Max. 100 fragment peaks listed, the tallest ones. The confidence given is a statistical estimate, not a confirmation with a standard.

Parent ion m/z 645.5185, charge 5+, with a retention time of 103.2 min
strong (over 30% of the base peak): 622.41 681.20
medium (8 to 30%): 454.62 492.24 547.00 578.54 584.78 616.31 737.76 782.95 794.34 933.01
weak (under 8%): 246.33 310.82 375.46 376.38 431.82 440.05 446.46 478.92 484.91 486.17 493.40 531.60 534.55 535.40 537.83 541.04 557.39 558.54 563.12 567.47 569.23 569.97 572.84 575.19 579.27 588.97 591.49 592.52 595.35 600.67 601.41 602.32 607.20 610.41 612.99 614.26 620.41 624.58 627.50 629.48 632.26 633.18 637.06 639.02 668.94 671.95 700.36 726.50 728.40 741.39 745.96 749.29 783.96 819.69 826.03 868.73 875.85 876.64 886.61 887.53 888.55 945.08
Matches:
  M(+15.99)DK(+229.16)EETK(+229.16)DWILPSDYDHAEAEAR - 0.99
Formula: C134[13C]8H217N33[15N]2O48S | Calculated monoisotopic mass: 3222.5545 Da | Precursor mass error: +0.5 ppm | Explained intensity: 52% | Bond coverage: 6 of 22 | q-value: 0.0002 | From protein: Calumenin (Calu, O35887) | Observed mass: 3222.556 Da | Order not fixed by the main ion series: M1-E5, T6-D8, P12-A18, E19-R23
Fragment assignments: y12+++ (454.62) | y13+++ (492.24) | y5+ (575.19) | b11+++ (622.41) | y12++ (681.20) | b8++ (726.50) | y13++ (737.76) | y18+++ (782.95) | y14++ (794.34)

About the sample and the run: The biological source of the sample is Mus musculus. Sample conditions: strain: C2C12; material: myoblast cells; treatment: APEX-galectin-1 proximity labeling; extract: streptavidin enrichment of biotinylated proteins. Digestion: trypsin. Run on Orbitrap Fusion, fragmented with CID. Fragment masses are of low resolution, good to about 0.5 m/z.